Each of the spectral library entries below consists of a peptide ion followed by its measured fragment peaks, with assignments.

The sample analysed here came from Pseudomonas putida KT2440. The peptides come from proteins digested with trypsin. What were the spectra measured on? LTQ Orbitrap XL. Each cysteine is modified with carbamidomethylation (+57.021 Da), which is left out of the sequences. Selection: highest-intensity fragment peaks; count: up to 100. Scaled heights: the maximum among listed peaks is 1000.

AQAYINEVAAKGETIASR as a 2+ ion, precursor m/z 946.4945
    1345.6998:1000
    271.1388:877 [b3]
    1003.5499:855 [y10]
    733.3835:666 [y7]
    932.5170:487 [y9]
    1102.6136:479 [y11]
    200.1026:422 [b2]
    1458.7959:383 [y14]
    434.2015:379 [b4]
    811.4249:363 [y15 2+]
    861.4738:305 [y8]
    846.9412:239 [y16 2+]
    406.2054:215 [a4]
    1231.6639:210 [y12]
    937.9996:198 [precursor-NH3 2+]
    938.4872:63
    790.3633:55 [b7]
Confidence: confident

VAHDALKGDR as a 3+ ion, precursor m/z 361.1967
    129.1021:1000
    412.6786:667
    110.0714:585 [imm H]
    175.1189:520 [y1]
    84.0812:446 [imm K-NH3]
    456.2375:435 [y8 2+]
    491.7603:374 [y9 2+]
    347.1662:353 [y3]
    490.7217:256
    209.1032:246 [internal AH]
    143.1177:234 [a2]
    133.0430:227
    774.4072:213 [y7]
    664.3201:196
    86.0970:192 [imm L/I]
    824.3481:179
    475.2615:174 [y4]
    304.4928:154 [y8 3+]
    659.3868:89 [y6]
    157.0971:80
    324.1312:48 [internal AHD]
Confidence: confident

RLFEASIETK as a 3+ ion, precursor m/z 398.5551
    86.0967:1000 [imm L/I]
    120.0805:927 [imm F]
    546.3021:472 [b4]
    417.2599:437 [b3]
    248.1600:366 [y2]
    102.0551:296 [imm E]
    173.1279:264 [internal SI-CO]
    359.1925:229 [y3-H2O]
    577.3169:223 [y5]
    129.1018:215 [y1-H2O]
    270.1923:212 [b2]
    84.0447:192 [imm E-H2O]
    84.0809:134 [imm K-NH3]
    147.1125:129 [y1]
    136.0754:127
    193.0970:120
    185.1642:110
    377.2000:82 [y3]
    617.3390:77 [b5]
    110.0716:73
    490.2879:71 [y4]
    143.1174:69
    246.1557:37
    341.2180:36
    389.2656:35 [a3]
    518.3078:34 [a4]
    201.1229:33 [internal SI]
    215.1383:31
    213.1584:31
    648.3559:31 [y6]
Confidence: confident

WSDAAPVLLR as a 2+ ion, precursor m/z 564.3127
    159.0910:1000 [imm W]
    597.4062:826 [y5]
    86.0967:805 [imm L/I]
    941.5374:405 [y9]
    854.5040:378 [y8]
    120.0807:299
    130.0649:261
    739.4822:220 [y7]
    668.4396:214 [y6]
    175.1181:179 [y1]
    170.0596:162
    244.1651:158
    257.0905:130
    129.1022:119
    110.0712:107
    215.1384:103
    299.2079:72 [y5 2+]
    372.1169:71
    132.0799:64
    84.0813:58
    443.1544:32
    158.0922:31 [y1-NH3]
    274.1205:28 [b2]
    274.1844:28
Confidence: confident